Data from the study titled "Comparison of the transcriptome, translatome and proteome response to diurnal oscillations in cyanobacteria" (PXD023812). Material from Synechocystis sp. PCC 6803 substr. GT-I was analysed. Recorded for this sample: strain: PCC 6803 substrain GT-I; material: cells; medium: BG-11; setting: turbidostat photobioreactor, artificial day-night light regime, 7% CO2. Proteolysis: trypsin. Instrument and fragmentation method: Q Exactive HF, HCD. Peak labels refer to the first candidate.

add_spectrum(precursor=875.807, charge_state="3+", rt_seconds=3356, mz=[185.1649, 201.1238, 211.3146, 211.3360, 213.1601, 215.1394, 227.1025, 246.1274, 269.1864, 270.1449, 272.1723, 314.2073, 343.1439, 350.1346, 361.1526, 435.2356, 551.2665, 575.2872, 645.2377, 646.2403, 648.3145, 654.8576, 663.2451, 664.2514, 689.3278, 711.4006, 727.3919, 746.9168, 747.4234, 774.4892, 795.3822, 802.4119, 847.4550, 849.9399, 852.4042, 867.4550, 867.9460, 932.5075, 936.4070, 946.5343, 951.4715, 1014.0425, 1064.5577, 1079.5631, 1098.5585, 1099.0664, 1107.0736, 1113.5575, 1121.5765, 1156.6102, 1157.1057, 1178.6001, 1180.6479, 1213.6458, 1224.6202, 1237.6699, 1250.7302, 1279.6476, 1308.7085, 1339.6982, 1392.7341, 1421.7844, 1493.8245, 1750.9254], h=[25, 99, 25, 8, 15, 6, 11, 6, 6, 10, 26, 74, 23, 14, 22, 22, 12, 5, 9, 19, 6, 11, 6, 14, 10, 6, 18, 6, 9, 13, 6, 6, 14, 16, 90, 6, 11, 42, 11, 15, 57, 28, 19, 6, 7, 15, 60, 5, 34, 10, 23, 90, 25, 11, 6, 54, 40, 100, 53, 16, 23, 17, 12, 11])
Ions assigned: [(272.1723, "y2"), (435.2356, "y3"), (774.4892, "y6"), (946.5343, "y8"), (1180.6479, "y10"), (1237.6699, "y11"), (1308.7085, "y12"), (654.8576, "y12 2+"), (1421.7844, "y13"), (711.4006, "y13 2+"), (746.9168, "y14 2+"), (847.4550, "y16 2+"), (1750.9254, "y17"), (1014.0425, "y19 2+"), (1107.0736, "y21 2+"), (1156.6102, "y22 2+"), (201.1238, "b2"), (314.2073, "b3"), (932.5075, "b9"), (867.4550, "y17-NH3 2+"), (1098.5585, "y21-NH3 2+"), (185.1649, "internal VL-CO"), (213.1601, "internal VL"), (350.1346, "internal GEY"), (747.4234, "y14 2+ M+1"), (1099.0664, "y21-NH3 2+ M+1"), (1157.1057, "y22 2+ M+1")]
Shortlist:
1. TVLVGEYLGNSAIAGPHGDLLLYPR, probability 99%
Elemental formula: C120H189N31O35
Matched intensity: 48%
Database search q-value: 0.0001
Source protein: Sll1640 protein (sll1640, P73046)
Protein positions: 255-279